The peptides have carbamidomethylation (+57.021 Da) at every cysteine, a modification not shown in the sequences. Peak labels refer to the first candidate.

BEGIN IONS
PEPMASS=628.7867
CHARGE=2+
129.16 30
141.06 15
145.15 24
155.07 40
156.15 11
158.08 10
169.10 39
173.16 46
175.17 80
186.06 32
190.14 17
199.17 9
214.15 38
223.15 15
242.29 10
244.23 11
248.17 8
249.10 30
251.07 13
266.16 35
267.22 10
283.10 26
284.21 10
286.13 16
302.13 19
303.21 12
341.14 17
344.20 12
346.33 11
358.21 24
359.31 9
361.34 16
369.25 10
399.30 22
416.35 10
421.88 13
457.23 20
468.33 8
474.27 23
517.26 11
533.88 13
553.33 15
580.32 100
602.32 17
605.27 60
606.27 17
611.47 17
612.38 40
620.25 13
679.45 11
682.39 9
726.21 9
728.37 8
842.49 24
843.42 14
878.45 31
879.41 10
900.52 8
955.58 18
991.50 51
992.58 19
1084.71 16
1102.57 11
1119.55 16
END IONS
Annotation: 175.17: y1 +R, 474.27: y4 +PSD, 605.27: y5 +M, 878.45: y8 +ASD, 991.50: y9 +I, 1119.55: y10 +Q, 266.16: b2 +HQ, 457.23: y4-17, 1102.57: y10-17, 248.17: b2-18, 249.10: b2-17, 606.27: y5 isotope, 879.41: y8 isotope, 992.58: y9 isotope
Proposed sequence: HQIASDMPSDR
Est. probability: 0.99
Runners-up: none
Calculated monoisotopic mass: 1255.5615 Da | Error: -2.1 ppm | Explained intensity: 30% | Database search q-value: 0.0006 | Source protein: Regulating synaptic membrane exocytosis protein 2 (Rims2, Q9JIS1) | Order taken from the database: A4-D6, P8-D10

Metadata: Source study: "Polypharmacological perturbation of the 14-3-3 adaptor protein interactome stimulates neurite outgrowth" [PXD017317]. Taxon: Rattus norvegicus. Experimental condition: material: cortical neuron lysate; time: 7 days in vitro; extract: GST-14-3-3 epsilon pull-down. The proteins had been digested by trypsin. Which instrument? Orbitrap Fusion. Fragment masses are of low resolution, good to about 0.5 m/z.